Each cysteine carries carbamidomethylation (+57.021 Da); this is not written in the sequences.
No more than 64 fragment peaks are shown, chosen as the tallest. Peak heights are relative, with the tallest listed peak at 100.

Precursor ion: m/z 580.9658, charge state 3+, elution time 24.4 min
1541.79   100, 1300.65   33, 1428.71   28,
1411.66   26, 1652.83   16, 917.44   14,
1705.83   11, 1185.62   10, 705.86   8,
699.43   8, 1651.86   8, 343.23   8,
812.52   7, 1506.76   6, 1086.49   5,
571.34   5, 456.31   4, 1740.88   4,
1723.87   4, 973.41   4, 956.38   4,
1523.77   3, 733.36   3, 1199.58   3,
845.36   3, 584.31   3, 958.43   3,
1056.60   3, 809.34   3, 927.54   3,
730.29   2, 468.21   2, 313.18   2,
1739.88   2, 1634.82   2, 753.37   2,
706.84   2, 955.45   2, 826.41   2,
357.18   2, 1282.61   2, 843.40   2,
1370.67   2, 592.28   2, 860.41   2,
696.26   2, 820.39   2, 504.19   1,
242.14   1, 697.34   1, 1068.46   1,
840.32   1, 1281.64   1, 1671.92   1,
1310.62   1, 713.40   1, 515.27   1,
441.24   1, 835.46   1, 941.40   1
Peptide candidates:
- AQLQDEEDLKDIPVK (prob. 99%)
Modifications: none | Chemical formula: C75H125N19O28 | Calculated mass: 1739.8941 Da | Mass error: -10.7 ppm | Bonds covered: 11 of 14 | Organism: Periconia digitata | Measured neutral mass: 1739.876 Da
Identified fragments: 343.23: y3, 456.31: y4, 571.34: y5, 699.43: y6, 812.52: y7, 927.54: y8, 1056.60: y9, 1185.62: y10, 1300.65: y11, 1428.71: y12, 1541.79: y13, 313.18: b3, 441.24: b4, 584.31: y10-H2O++, 1411.66: y12-NH3, 705.86: y12-H2O++, 1523.77: y13-H2O, 1651.86: y14-H2O, 1652.83: y14-NH3, 826.41: y14-H2O++, 1740.88: p, 357.18: internal LQD

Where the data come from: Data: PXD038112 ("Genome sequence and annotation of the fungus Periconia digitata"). Source species: Periconia digitata. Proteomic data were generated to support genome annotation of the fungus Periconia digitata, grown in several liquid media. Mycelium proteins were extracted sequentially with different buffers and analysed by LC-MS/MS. Recorded for this sample: strain: Y3 (CNCM I-4278); material: mycelium. Digestion protease: trypsin. Data were collected on timsTOF Pro.